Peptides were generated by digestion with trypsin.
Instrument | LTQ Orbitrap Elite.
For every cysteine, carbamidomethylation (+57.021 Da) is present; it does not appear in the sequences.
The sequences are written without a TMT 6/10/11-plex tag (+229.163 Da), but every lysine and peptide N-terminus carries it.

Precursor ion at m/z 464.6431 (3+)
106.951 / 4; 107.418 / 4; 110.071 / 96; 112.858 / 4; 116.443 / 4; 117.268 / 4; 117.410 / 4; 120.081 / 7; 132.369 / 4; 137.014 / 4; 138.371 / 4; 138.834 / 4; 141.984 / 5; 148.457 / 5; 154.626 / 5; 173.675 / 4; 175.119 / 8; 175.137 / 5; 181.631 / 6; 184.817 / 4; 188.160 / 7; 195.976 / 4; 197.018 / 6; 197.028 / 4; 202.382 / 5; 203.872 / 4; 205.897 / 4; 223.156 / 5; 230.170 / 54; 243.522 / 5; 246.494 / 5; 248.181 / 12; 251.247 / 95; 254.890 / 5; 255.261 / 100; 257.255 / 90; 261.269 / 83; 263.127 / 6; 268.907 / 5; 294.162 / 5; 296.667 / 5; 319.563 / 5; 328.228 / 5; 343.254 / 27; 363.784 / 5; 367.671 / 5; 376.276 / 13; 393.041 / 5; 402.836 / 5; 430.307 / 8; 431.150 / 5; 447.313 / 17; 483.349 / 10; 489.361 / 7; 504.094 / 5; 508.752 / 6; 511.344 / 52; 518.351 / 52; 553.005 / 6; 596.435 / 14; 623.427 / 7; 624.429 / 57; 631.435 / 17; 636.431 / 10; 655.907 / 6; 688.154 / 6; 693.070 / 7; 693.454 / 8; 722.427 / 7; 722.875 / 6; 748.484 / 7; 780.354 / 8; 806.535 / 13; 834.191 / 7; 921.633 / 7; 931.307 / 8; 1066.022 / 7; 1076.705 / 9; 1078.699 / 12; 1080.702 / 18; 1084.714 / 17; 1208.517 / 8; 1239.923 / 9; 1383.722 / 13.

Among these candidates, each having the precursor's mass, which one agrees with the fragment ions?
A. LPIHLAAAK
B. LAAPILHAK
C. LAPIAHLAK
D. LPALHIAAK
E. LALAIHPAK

D fits best. The number of matched b and y ions is 4 for A, 3 for B, 5 for C, 7 for D and 3 for E.

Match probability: 99%
Annotation:
  110.071 imm(H)
  624.429 b4
  230.170 cleaved tag
  518.351 y3
  511.344 b3
  343.254 b1
  447.313 y2
  631.435 y4
  596.435 a4
  376.276 y1
  483.349 a3